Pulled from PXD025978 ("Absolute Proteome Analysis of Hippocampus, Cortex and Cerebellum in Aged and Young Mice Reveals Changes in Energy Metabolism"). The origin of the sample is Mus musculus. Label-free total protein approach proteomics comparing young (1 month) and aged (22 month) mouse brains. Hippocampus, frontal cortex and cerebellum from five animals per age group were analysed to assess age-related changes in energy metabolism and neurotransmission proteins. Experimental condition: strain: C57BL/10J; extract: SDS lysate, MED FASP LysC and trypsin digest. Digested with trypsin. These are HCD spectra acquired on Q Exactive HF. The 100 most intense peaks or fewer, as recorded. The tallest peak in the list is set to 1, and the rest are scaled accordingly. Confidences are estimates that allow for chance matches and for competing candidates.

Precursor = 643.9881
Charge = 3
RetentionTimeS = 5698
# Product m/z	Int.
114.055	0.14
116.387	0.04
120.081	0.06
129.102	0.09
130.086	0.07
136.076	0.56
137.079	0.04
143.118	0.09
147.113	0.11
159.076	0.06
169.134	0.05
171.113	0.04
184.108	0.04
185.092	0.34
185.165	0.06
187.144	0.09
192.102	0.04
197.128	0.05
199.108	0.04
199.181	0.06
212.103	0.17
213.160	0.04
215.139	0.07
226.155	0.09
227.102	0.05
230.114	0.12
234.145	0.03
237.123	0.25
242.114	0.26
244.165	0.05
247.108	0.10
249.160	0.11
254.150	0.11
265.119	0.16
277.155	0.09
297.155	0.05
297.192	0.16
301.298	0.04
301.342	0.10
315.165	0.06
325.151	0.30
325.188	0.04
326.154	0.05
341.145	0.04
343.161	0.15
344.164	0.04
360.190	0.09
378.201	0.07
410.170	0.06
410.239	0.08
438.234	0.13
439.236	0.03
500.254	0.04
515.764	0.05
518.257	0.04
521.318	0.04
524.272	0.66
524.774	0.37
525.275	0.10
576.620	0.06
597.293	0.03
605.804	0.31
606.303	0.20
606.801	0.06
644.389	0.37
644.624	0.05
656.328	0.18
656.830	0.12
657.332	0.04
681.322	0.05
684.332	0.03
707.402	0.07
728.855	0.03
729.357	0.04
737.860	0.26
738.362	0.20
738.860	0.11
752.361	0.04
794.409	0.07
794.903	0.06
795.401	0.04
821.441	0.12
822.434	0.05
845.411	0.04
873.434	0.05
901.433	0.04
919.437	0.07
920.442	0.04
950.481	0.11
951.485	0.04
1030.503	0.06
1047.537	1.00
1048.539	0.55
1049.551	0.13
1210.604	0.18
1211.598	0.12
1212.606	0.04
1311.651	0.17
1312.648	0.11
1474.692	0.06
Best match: (+42.01)-AAGTLYTYPENWRAFK
Confidence: very high
Molecular formula: C91H128N22O25; Monoisotopic mass: 1928.9421 Da; Source protein: Elongation factor 1-gamma (Eef1g, Q9D8N0); Position in protein: 2-17; Neutral mass: 1928.942 Da; Residues the ladder does not order: R13-F15
Fragment annotation: 1047.537 [y8] | 524.272 [y8 2+] | 136.076 [imm(Y)] | 1048.539 [y8 isotope] | 524.774 [y8 2+ isotope] | 185.092 [b2] | 605.804 [y9 2+] | 325.151 [b4-H2O] | 242.114 [b3] | 737.860 [y11 2+] | 237.123 [int(YT-CO)] | 738.362 [y11 2+ isotope] | 606.303 [y15 3+] | 656.328 [y10 2+] | 1210.604 [y9] | 212.103 [int(AGT-H2O)] | 1311.651 [y10] | 265.119 [int(YT)] | 343.161 [b4] | 114.055 [b1] | 1049.551 [y8 2nd isotope] | 438.234 [b5-H2O] | 821.441 [y6] | 230.114 [int(AGT)] | 1211.598 [y9 isotope] | 656.830 [y10 2+ isotope] | 147.113 [y1] | 738.860 [y11 2+ 2nd isotope] | 950.481 [y7] | 1312.648 [y10 isotope] | 525.275 [y8 2+ 2nd isotope] | 247.108 [int(YT-H2O)] | 360.190 [int(TLY-H2O)] | 277.155 [y2-NH3] | 187.144 [int(TL-CO)] | 129.102 [y1-H2O] | 130.086 [y1-NH3] | 378.201 [int(TLY)] | 215.139 [int(TL)] | 707.402 [y5] | 794.409 [y12 2+] | 1030.503 [y8-NH3] | 315.165 [a4] | 120.081 [imm(F)] | 159.076 [int(GT)] | 197.128 [int(TL-H2O)] | 873.434 [y14 2+] | 326.154 [b4-H2O isotope] | 227.102 [int(PE)] | 515.764 [y8-NH3 2+] | 729.357 [y11-H2O 2+ isotope] | 951.485 [y7 isotope] | 344.164 [b4 isotope] | 341.145 [int(PEN)] | 657.332 [y10 2+ 2nd isotope] | 137.079 [imm(Y) isotope] | 199.108 [int(PE-CO)] | 1212.606 [y9 2nd isotope] | 521.318 [y4] | 439.236 [b5-H2O isotope] | 728.855 [y11-H2O 2+] | 597.293 [y9-NH3 2+]